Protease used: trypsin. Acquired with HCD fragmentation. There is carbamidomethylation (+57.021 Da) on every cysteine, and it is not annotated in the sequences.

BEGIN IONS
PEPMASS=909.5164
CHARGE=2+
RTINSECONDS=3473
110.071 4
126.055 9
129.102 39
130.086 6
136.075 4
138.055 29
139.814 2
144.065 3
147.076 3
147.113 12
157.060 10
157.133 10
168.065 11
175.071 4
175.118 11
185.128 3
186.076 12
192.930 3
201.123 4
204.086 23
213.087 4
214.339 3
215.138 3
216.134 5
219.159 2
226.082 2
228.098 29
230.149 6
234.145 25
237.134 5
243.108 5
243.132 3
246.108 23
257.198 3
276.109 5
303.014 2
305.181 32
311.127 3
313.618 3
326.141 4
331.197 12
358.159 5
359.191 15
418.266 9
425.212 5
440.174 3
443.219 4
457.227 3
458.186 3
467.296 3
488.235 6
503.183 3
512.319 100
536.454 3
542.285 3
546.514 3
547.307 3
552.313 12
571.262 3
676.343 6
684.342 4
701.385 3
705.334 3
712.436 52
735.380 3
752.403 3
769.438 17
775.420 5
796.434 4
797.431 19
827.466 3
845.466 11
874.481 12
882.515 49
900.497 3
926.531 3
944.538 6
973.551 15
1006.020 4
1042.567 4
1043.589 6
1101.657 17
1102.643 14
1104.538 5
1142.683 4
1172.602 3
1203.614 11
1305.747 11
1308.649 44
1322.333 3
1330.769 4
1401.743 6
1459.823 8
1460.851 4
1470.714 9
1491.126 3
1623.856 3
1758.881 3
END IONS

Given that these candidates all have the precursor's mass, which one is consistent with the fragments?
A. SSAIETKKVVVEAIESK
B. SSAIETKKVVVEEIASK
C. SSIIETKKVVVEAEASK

B; SSAIETKKVVVEEIASK. The number of matched b and y ions is 18 for A, 20 for B and 4 for C.

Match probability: 99%
Ion assignments: 129.102 y1-H2O | 305.181 y3 | 228.098 b3-H2O | 234.145 y2 | 246.108 b3 | 1101.657 y10 | 973.551 y9 | 359.191 b4 | 874.481 y8 | 331.197 a4 | 147.113 y1 | 845.466 b8 | 157.060 b2-H2O | 418.266 y4 | 1459.823 y13 | 130.086 y1-NH3 | 488.235 b5 | 1043.589 b10 | 944.538 b9 | 676.343 y6 | 358.159 internal VEE | 775.420 y7 | 216.134 y2-H2O | 1330.769 y12 | 1142.683 b11 | 175.071 b2 | 547.307 y5 | 900.497 parent-H2O++ | 457.227 internal VVEE | 827.466 b8-H2O | 571.262 b6-H2O | 926.531 b9-H2O | 147.076 a2